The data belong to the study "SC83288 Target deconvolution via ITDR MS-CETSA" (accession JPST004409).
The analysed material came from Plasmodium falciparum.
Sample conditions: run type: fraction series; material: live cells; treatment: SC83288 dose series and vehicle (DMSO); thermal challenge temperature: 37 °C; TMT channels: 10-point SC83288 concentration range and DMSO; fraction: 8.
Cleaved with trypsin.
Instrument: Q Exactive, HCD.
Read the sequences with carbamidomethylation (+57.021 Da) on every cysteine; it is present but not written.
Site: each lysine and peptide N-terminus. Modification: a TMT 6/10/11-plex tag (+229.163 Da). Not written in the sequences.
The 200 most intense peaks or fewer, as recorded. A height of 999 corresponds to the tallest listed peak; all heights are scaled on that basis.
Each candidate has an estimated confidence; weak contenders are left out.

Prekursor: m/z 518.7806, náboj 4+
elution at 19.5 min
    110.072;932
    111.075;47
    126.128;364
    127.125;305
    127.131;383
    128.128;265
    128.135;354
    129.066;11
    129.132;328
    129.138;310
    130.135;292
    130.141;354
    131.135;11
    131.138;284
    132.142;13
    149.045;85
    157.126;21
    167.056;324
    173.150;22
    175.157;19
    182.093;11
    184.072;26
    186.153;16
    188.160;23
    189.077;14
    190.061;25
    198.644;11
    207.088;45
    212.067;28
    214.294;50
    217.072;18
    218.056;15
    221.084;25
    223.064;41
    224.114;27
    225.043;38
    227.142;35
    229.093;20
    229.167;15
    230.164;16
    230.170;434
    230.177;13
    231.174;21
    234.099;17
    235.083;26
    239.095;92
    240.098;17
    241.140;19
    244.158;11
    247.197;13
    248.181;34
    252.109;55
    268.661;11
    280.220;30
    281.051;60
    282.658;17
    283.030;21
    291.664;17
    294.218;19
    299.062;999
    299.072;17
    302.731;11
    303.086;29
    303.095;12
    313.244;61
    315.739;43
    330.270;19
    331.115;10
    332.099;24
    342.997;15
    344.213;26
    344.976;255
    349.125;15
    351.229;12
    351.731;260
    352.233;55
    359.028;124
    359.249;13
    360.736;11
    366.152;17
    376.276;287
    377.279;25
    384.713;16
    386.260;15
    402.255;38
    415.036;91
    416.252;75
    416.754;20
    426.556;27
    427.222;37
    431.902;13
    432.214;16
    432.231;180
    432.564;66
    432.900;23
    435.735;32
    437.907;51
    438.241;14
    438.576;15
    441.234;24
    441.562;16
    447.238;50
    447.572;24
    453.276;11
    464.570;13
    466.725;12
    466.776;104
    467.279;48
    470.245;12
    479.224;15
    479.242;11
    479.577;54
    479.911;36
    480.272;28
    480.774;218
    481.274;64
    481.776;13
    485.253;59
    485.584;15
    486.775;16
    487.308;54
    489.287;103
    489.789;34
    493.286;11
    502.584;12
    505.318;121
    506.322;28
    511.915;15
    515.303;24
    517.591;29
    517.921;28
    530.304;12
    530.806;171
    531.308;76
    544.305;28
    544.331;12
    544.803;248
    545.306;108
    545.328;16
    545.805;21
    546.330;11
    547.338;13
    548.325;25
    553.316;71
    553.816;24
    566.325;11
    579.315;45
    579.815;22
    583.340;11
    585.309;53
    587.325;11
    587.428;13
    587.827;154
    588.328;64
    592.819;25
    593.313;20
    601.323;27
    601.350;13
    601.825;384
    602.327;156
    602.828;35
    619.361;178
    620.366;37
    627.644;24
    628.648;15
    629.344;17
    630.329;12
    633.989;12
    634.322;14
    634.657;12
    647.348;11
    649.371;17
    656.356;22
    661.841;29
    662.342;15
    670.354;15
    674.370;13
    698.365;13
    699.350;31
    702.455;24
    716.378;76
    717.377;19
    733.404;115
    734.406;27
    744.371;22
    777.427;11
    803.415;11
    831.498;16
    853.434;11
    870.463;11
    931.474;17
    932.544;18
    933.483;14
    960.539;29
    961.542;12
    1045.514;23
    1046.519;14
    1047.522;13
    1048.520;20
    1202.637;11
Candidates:
  KN[Deamidated]EEQNHNNEK - near certain
Formula: C78[13C]12H145N22[15N]3O30 | Matched intensity: 59% | Cleavages seen: 10 of 10 | Order not fixed by the main ion series: none
Annotation:
110.072 → imm. H
111.075 → imm. H 13C
126.128 → reporter
127.125 → reporter
127.131 → reporter
128.128 → reporter
128.135 → reporter
129.132 → reporter
129.138 → reporter
130.135 → reporter
130.141 → reporter
131.135 → reporter
131.138 → reporter
132.142 → reporter 13C
230.170 → tag ion
231.174 → tag ion 13C
244.158 → y2-H2O^2
294.218 → b1^2
351.731 → b2^2
352.233 → b2^2 13C
359.249 → y1-NH3
366.152 → internal-NHN
376.276 → y1
377.279 → y1 13C
416.252 → b3^2
416.754 → b3^2 13C
427.222 → y5-NH3^2
435.735 → y5^2
447.238 → b7^3
447.572 → b7^3 13C
480.774 → b4^2
481.274 → b4^2 13C
481.776 → b4^2 13C2
485.253 → b8^3
485.584 → b8^3 13C
487.308 → y2-H2O
505.318 → y2
506.322 → y2 13C
544.803 → b5^2
545.306 → b5^2 13C
545.805 → b5^2 13C2
587.428 → b1
592.819 → b6-H2O^2
601.350 → y3-H2O
601.825 → b6^2
602.327 → b6^2 13C
602.828 → b6^2 13C2
619.361 → y3
620.366 → y3 13C
661.841 → b7-NH3^2
662.342 → b7-NH3^2 13C
670.354 → b7^2
702.455 → b2
716.378 → y4-NH3
717.377 → y4-NH3 13C
733.404 → y4
734.406 → y4 13C
831.498 → b3
853.434 → y5-NH3
870.463 → y5
932.544 → a4
960.539 → b4
961.542 → b4 13C
1202.637 → b6